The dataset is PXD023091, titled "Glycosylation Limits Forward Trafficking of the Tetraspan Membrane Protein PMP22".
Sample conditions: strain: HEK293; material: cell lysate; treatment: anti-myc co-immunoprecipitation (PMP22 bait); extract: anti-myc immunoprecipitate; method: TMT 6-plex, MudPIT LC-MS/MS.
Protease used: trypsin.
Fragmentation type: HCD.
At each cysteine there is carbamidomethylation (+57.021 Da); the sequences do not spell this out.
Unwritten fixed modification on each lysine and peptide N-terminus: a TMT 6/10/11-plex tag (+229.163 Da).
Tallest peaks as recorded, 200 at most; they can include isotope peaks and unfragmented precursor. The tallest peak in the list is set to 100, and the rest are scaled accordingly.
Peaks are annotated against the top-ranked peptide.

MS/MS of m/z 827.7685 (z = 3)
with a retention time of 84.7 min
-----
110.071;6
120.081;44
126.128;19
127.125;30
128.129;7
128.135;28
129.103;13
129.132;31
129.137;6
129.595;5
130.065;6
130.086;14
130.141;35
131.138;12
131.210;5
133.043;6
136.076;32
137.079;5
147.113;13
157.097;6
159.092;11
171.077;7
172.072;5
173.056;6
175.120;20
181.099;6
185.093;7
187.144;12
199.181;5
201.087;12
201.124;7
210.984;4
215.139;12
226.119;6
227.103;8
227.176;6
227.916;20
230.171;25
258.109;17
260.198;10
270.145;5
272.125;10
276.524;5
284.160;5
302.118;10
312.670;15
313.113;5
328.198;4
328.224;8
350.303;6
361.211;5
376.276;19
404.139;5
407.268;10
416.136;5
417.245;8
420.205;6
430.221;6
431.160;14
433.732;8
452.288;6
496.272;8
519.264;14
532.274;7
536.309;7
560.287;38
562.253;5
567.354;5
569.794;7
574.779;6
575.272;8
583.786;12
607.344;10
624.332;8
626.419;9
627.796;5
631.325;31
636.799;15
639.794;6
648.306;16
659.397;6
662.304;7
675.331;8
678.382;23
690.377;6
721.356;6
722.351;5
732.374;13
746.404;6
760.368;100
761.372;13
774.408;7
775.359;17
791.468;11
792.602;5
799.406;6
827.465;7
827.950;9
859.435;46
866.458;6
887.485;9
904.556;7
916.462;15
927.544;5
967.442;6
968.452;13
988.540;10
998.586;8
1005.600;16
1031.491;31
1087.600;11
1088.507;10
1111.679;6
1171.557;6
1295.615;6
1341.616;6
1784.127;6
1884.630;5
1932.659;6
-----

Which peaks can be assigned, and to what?
175.120,y1 +R
417.245,y3 +LE
532.274,y4 +D
774.408,y6 +LE
887.485,y7 +L
988.540,y8 +T
1087.600,y9 +V
496.272,b2 +EH
624.332,b3 +Q
312.670,b3++
866.458,b5 +LE
433.732,b5++
519.264,b7++ +NG
583.786,b8++ +E
1295.615,b9 +E
648.306,b9++
799.406,y14-H2O++
574.779,b8-H2O++
575.272,b8-NH3++
639.794,b9-NH3++
110.071,imm(H)
230.171,tag ion
126.128,tag reporter
127.125,tag reporter
128.129,tag reporter
128.135,tag reporter
129.132,tag reporter
129.137,tag reporter
130.141,tag reporter
131.138,tag reporter

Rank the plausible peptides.
EHQLENGEEVVTLLEDLER 90%

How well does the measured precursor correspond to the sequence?
With a calculated m/z of 827.7605, the error comes to +9.6 ppm.